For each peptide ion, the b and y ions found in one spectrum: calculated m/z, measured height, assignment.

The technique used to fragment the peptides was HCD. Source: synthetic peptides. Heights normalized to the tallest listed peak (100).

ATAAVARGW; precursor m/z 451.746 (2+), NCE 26
730.399/100[y7] 659.362/70[y6] 588.325/68[y5]
489.257/61[y4] 173.092/35[b2] 315.166/19[b4]
244.129/11[b3] 294.666/7[y5(2+)] 365.703/6[y7(2+)]
418.220/6[y3] 414.235/5[b5] 416.227/4[y8(2+)]
641.373/4[b7] 262.119/3[y2] 831.447/3[y8]
330.185/2[y6(2+)] 698.394/2[b8] 205.097/1[y1]

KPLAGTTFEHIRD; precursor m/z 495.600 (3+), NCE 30
678.849/100[y12(2+)] 573.781/42[y10(2+)] 540.289/40[y4]
630.323/31[y11(2+)] 669.331/29[y5] 1146.554/25[y10]
270.648/21[y4(2+)] 403.230/21[y3] 816.400/18[y6]
917.448/13[y7] 538.262/12[y9(2+)] 1075.517/11[y9]
290.146/10[y2] 408.704/10[y6(2+)] 459.227/10[y7(2+)]
226.155/9[b2] 541.785/5[b10(2+)] 1259.638/5[y11]
335.169/4[y5(2+)] 568.345/4[b6] 1018.495/4[y8]
339.239/3[b3] 509.751/3[y8(2+)] 945.504/3[b9]

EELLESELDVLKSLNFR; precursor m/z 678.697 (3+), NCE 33
775.415/100[y13(2+)] 710.893/87[y12(2+)] 259.092/67[b2]
636.346/65[y5] 764.441/63[y6] 877.525/57[y7]
831.957/49[y14(2+)] 1091.621/39[y9] 976.594/27[y8]
602.856/23[y10(2+)] 372.177/20[b3] 888.499/19[y15(2+)]
667.377/17[y11(2+)] 1204.705/13[y10] 549.314/12[y4]
546.314/11[y9(2+)] 436.230/9[y3] 439.266/8[y7(2+)]
175.119/7[y1] 488.801/7[y8(2+)] 1420.779/7[y12]
322.187/5[y2] 382.724/4[y6(2+)] 1333.747/4[y11]
1549.822/3[y13] 485.261/2[b4]

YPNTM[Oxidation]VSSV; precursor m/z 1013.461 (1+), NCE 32
623.249/100[b5] 722.318/64[b6] 476.214/61[b4]
261.123/42[b2] 375.166/40[b3] 850.398/38[y8]
809.350/19[b7] 896.382/10[b8] 538.254/9[y5]
639.302/9[y6] 391.219/5[y4] 205.118/4[y2]
292.150/4[y3] 753.345/2[y7]

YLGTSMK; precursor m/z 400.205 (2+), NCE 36
523.254/100[y5] 147.113/84[y1] 278.153/73[y2]
365.185/62[y3] 636.339/35[y6] 466.233/16[y4]
277.155/7[b2]

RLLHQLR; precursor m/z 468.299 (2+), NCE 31
175.119/100[y1] 779.489/52[y6] 324.701/49[b5(2+)]
761.478/44[b6] 666.405/39[y5] 520.335/31[b4]
648.394/25[b5] 553.320/23[y4] 381.243/18[b6(2+)]
383.277/12[b3] 416.262/12[y3] 390.248/7[y6(2+)]
260.671/6[b4(2+)] 277.164/6[y4(2+)] 288.203/6[y2]
270.192/5[b2] 333.706/5[y5(2+)]

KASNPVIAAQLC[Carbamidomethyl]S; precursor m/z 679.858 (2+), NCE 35
266.081/100[y2] 980.552/46[b10] 710.420/39[b7]
391.232/37[b8(2+)] 781.457/32[b8] 597.336/24[b6]
852.494/21[b9] 426.751/18[b9(2+)] 355.713/16[b7(2+)]
379.165/14[y3] 1093.636/14[b11] 401.214/11[b4]
299.171/10[b6(2+)] 106.050/4[y1] 547.322/4[b11(2+)]
200.139/3[b2] 490.780/3[b10(2+)] 498.267/3[b5]
507.223/3[y4] 287.171/2[b3] 578.260/2[y5]

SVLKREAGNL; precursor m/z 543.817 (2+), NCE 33
900.526/100[y8] 787.442/64[y7] 187.108/53[b2]
450.767/41[y8(2+)] 478.270/32[b9(2+)] 659.347/28[y6]
841.489/19[b8] 955.532/16[b9] 394.225/12[y7(2+)]
500.301/11[y9(2+)] 784.468/10[b7] 132.102/7[y1]
246.145/7[y2] 584.388/6[b5] 421.248/5[b8(2+)]
713.430/5[b6] 300.192/4[b3] 392.737/4[b7(2+)]

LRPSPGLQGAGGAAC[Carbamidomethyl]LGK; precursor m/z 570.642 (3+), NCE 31
733.366/100[y8] 608.352/91[b6] 861.425/77[y10]
721.436/73[b7] 453.761/44[b9(2+)] 676.345/30[y7]
548.286/25[y5] 425.251/21[b8(2+)] 804.403/21[y9]
849.494/21[b8] 454.277/18[b4] 477.249/18[y4]
361.221/16[b7(2+)] 906.516/16[b9] 270.192/14[b2]
204.134/13[y2] 619.323/13[y6] 317.218/10[y3]
489.280/10[b10(2+)] 304.679/6[b6(2+)] 628.824/6[y14(2+)]
517.791/5[b11(2+)] 147.113/4[y1] 367.187/4[y8(2+)]
989.483/4[y11] 495.245/3[y11(2+)] 720.867/3[y16(2+)]
977.553/3[b10] 276.169/2[b5(2+)] 310.165/2[y6(2+)]
402.705/2[y9(2+)] 546.301/2[b12(2+)]

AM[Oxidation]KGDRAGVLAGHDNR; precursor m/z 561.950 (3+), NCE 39
289.162/100[y2] 733.385/48[y14(2+)] 598.269/41[y5]
271.128/21[y4(2+)] 299.638/16[y5(2+)] 404.189/16[y3]
782.390/16[y7] 175.119/14[y1] 583.313/14[y11(2+)]
335.157/13[y6(2+)] 541.248/11[y4] 391.699/7[y7(2+)]
219.080/5[b2] 402.195/5[b8(2+)] 451.729/5[b9(2+)]
902.451/5[b9] 1009.517/5[y10] 803.383/4[b8]
938.480/4[y9] 508.271/3[b10(2+)] 640.830/3[b13(2+)]
881.459/2[y8] 338.166/1[b6(2+)] 1015.535/1[b10]
1143.594/1[b12]